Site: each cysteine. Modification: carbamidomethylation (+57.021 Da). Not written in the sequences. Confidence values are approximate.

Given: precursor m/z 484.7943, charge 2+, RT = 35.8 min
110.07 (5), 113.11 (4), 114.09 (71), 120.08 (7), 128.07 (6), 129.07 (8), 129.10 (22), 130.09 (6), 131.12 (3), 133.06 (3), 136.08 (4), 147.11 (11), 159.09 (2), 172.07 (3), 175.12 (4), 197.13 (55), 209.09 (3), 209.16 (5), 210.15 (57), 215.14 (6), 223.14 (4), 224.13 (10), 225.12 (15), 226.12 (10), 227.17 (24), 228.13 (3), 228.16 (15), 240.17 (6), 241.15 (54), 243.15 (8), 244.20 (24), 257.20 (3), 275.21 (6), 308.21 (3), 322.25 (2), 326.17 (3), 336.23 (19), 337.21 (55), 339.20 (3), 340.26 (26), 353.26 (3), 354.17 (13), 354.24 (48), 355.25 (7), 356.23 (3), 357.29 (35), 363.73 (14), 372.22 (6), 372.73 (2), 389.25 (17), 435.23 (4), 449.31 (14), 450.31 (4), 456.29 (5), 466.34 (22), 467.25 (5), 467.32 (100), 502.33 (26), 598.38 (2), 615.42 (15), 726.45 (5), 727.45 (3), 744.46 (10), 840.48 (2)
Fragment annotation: {"y1": 147.11, "y2": 275.21, "y3": 389.25, "y4": 502.33, "y5": 615.42, "y5++": 308.21, "y6": 744.46, "y6++": 372.73, "b2": 225.12, "b3": 354.17, "b4": 467.25, "y1-H2O": 129.10, "y1-NH3": 130.09, "y2-H2O": 257.20, "y3-NH3": 372.22, "y6-H2O": 726.45, "y6-H2O++": 363.73, "a2": 197.13, "a3": 326.17, "LNK internal": 356.23}
Interpretation: (pyro)-QIELLNKK, probability 99%
Monoisotopic mass: 967.5702 Da
Error: +3.9 ppm
Explained intensity: 25%
Cleavages seen: 6 of 7
Observed mass: 967.574 Da
Stretches of unproven order: Q1-I2

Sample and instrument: The proteins were cleaved with trypsin. Instrument = Q Exactive; fragmentation = HCD.